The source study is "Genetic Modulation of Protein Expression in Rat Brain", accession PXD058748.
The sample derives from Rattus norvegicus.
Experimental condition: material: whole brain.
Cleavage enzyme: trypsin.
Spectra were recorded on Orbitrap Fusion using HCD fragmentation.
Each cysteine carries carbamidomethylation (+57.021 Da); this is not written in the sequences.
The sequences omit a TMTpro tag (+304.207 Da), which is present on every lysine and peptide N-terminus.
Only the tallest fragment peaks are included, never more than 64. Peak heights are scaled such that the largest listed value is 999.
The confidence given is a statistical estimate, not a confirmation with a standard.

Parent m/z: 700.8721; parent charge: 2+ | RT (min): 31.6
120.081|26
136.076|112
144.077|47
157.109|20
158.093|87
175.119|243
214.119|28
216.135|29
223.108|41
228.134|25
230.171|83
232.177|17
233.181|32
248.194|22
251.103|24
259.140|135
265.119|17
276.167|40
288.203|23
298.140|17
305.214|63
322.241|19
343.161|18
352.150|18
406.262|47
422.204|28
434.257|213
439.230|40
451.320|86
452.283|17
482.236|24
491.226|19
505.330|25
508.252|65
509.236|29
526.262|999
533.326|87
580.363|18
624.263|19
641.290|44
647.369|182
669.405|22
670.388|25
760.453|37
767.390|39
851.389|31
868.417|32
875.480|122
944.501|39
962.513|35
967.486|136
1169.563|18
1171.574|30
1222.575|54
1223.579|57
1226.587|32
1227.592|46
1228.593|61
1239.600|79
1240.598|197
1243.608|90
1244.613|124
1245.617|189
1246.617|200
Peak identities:
136.076 immonium Y
157.109 y1-H2O
158.093 y1-NH3
175.119 y1
214.119 int(VN)
223.108 int(SY-CO)
228.134 int(NL)
251.103 int(SY)
259.140 y2-NH3
265.119 int(YT)
276.167 y2
305.214 cleaved tag
343.161 int(NLD)
352.150 int(SYT)
406.262 a1
422.204 y3-NH3
434.257 b1
439.230 y3
505.330 a2
508.252 y4-H2O
509.236 y4-NH3
526.262 y4
533.326 b2
624.263 y5-NH3
641.290 y5
647.369 b3
760.453 b4
851.389 y7-NH3
868.417 y7
875.480 b5
944.501 b6-H2O
962.513 b6
967.486 y8
Call: EVNLDSYTR (0.99)
Modifications: only the fixed ones
Chemical formula: C54[13C]7H98N14[15N]2O21
Calculated mass: 1399.7268 Da
Matched intensity: 64%
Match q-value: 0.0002
Protein match: Regulator of G-protein signaling 3 (Rgs3, P49797)
Residues: 906-914
Neutral mass: 1399.730 Da
Stretches of unproven order: none